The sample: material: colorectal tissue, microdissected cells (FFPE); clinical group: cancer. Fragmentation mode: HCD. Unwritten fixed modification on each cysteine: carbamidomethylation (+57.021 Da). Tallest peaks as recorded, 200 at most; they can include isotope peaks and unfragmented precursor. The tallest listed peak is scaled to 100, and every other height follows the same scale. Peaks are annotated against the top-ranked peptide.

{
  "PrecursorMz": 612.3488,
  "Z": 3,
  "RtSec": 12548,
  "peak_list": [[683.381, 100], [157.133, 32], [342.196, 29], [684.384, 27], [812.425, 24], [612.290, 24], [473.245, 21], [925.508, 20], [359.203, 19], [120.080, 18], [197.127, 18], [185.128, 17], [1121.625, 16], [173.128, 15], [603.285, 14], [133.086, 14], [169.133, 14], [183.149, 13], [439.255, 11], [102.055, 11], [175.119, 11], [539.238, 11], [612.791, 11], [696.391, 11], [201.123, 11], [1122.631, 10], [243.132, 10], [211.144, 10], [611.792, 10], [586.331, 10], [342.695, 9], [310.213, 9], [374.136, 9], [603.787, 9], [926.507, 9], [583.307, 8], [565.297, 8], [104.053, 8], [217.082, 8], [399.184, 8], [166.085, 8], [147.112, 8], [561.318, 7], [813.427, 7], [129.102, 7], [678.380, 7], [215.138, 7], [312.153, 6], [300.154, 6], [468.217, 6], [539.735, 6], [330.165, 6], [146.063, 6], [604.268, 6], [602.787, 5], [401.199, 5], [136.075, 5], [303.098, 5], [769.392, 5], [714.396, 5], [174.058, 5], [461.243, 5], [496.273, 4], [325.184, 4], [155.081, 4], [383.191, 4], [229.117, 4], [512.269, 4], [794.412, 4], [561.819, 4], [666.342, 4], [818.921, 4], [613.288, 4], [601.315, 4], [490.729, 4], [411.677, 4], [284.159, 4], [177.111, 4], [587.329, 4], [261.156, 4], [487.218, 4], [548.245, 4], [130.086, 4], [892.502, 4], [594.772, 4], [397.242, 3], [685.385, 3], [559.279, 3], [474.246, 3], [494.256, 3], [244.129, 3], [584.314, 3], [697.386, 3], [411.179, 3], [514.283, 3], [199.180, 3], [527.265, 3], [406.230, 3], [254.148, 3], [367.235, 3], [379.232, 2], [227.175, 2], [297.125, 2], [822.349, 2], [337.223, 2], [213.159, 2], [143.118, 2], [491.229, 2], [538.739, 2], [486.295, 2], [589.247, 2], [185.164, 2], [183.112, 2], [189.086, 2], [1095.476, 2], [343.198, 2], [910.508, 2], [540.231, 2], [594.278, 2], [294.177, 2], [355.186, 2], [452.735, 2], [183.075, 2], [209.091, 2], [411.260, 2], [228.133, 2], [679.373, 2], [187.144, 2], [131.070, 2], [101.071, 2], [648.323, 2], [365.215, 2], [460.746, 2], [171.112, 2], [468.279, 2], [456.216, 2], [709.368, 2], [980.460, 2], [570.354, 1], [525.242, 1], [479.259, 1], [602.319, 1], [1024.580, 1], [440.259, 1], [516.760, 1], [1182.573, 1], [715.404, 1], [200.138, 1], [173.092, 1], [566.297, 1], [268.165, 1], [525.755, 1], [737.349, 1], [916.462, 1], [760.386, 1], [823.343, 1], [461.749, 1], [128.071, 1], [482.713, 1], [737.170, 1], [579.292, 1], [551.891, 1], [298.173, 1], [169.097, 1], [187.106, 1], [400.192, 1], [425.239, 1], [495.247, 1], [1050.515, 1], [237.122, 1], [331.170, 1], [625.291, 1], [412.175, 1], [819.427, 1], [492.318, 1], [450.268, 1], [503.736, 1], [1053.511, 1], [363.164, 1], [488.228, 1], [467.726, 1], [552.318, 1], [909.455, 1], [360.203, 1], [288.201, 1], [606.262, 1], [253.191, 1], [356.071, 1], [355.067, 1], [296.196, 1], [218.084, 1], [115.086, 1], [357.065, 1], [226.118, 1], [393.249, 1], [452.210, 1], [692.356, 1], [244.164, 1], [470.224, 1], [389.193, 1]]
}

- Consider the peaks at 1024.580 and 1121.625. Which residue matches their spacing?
  For a gap of 97.045, the match is proline (P), with residue mass 97.053.

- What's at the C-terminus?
  Residue: arginine (R).

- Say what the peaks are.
  - 102.06: imm. E
- 157.13: a2
- 169.13: int. PV-CO
- 173.13: int. LS-CO
- 175.12: y1
- 183.11: int. LS-H2O
- 183.15: int. LP-CO
- 185.13: b2
- 185.16: int. VL-CO
- 187.14: int. TL-CO
- 189.09: int. DT-CO
- 197.13: int. PV
- 200.14: int. LN-CO
- 201.12: int. LS
- 211.14: int. LP
- 213.16: int. VL
- 215.14: int. TL
- 217.08: int. DT
- 218.08: int. DT isotope
- 228.13: int. LN
- 229.12: int. LD
- 237.12: y4^2+
- 243.13: int. LE
- 298.17: int. SLP
- 300.15: b3
- 310.21: int. LPV
- 312.15: int. LDT-H2O
- 325.18: int. PLN
- 330.17: int. LDT
- 331.17: int. LDT isotope
- 342.20: y6^2+
- 342.70: y6^2+ isotope
- 343.20: y6^2+ 2nd isotope
- 359.20: y3
- 360.20: y3 isotope
- 383.19: b4-H2O
- 397.24: int. SLPV
- 401.20: b4
- 411.26: int. LSLP
- 439.26: int. PVLE
- 440.26: int. PVLE isotope
- 456.22: y4-NH3
- 473.25: y4
- 474.25: y4 isotope
- 496.27: b5-H2O
- 514.28: b5
- 552.32: y10-H2O^2+
- 561.32: y10^2+
- 561.82: y10^2+ isotope
- 583.31: b6-H2O
- 584.31: b6-H2O isotope
- 586.33: y5
- 587.33: y5 isotope
- 601.32: b6
- 602.32: b6 isotope
- 683.38: y6
- 684.38: y6 isotope
- 685.39: y6 2nd isotope
- 696.39: b7-H2O
- 714.40: b7
- 715.40: b7 isotope
- 794.41: y7-H2O
- 812.43: y7
- 813.43: y7 isotope
- 892.50: b9-H2O
- 925.51: y8
- 926.51: y8 isotope
- 1024.58: y9
- 1121.63: y10
- 1122.63: y10 isotope

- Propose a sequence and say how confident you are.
  1. ALDTLSLPVLEPLNPSR 0.99

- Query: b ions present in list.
  b2, b3, b4, b5, b6 and b7.

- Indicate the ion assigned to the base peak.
  The peak at m/z 683.381 is y6: the last 6 residues (PLNPSR), charge 1+.

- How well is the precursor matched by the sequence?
  Calculation gives m/z 612.3473, hence an error of +2.5 ppm.